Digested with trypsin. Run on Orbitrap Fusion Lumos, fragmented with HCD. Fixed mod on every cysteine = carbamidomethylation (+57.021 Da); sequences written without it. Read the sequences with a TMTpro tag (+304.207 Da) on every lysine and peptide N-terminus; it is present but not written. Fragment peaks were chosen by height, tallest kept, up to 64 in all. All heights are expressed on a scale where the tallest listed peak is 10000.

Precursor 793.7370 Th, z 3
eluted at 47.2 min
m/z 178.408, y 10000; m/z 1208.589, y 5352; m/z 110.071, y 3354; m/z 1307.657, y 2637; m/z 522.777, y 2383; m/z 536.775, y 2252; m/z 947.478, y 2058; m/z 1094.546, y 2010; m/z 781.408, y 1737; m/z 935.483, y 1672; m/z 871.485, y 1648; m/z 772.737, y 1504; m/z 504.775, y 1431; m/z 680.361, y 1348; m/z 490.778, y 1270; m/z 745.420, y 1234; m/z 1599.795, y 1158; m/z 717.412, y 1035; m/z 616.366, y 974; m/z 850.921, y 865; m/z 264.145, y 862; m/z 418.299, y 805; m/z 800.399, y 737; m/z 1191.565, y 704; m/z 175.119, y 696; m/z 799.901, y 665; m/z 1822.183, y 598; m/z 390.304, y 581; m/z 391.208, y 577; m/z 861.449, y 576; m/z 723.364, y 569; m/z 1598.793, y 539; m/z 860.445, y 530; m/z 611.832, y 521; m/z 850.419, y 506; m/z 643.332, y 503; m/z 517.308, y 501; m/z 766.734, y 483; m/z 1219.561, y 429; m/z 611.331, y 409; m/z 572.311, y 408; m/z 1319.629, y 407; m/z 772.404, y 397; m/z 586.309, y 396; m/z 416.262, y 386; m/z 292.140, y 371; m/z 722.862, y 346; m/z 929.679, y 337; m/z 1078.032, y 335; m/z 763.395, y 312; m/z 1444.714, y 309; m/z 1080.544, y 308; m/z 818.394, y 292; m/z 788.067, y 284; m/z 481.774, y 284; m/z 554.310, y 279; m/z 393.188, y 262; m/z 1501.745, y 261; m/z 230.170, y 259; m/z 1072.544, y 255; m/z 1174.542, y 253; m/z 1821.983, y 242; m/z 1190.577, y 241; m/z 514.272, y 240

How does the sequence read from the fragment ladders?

The precursor has m/z 793.7370 and charge 3+, which gives a neutral mass of 2378.189 Da.

Start at 19.018 (water plus a proton) and follow the y series from the C-terminus:
y1 175.119: +156.101 = R
y 416.262: +241.143 = tentatively L/I + Q, order unknown
y 517.308: +101.046 = T
y 745.420: +228.112 = tentatively D + L/I, or E + V, or M + P, order unknown
y 860.445: +115.025 = D
y 947.478: +87.033 = S
y 1094.546: +147.068 = F
y 1208.589: +114.043 = N
y 1307.657: +99.068 = V
y 1444.714: +137.057 = H
y 1501.745: +57.031 = G
y 1598.793: +97.048 = P
From: last y ion; to: whole peptide (MH+); difference: 780.40 = an open gap

b series read N-terminus first; origin at a proton (1.007):
b1 418.299: +417.292 = L/I with the terminal +304.21
b3 680.361: +262.062 = tentatively D + M(+15.99), or M + M, order unknown
b4 781.408: +101.047 = T
b6 935.483: +154.075 = tentatively G + P, order unknown
b7 1072.544: +137.061 = H

What the steps support is L<262.062>TPGHVNFSD<228.112>T<241.143>R; they leave the rest open. Each L may be isoleucine.

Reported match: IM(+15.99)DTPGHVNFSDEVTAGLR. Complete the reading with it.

262.062 Da is M(+15.99)D, whose residues add up to 262.062.
228.112 Da is EV, whose residues add up to 228.111.
241.143 Da is AGL, whose residues add up to 241.143.
Its calculated mass is 2378.186 Da, and the precursor gives 2378.189.

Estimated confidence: almost certain
Labelled peaks: 110.071 (imm(H)), 175.119 (y1), 292.140 (internal PGH), 390.304 (a1), 391.208 (internal PGHV), 393.188 (internal TPGH), 416.262 (y4), 418.299 (b1), 517.308 (y5), 536.775 (b7++), 586.309 (b8++), 616.366 (b3-CH4SO), 643.332 (b9++), 680.361 (b3), 717.412 (b4-CH4SO), 722.862 (y13++), 723.364 (y13++ isotope), 745.420 (y7), 763.395 (b4-H2O), 772.404 (precursor-CH4SO+++), 781.408 (b4), 788.067 (precursor-NH3+++), 799.901 (y15++), 800.399 (y15++ isotope), 850.419 (y16++), 850.921 (y16++ isotope), 860.445 (y8), 861.449 (y8 isotope), 871.485 (b6-CH4SO), 935.483 (b6), 947.478 (y9), 1072.544 (b7), 1094.546 (y10), 1190.577 (y11-H2O), 1191.565 (y11-NH3), 1208.589 (y11), 1307.657 (y12), 1444.714 (y13), 1501.745 (y14), 1598.793 (y15)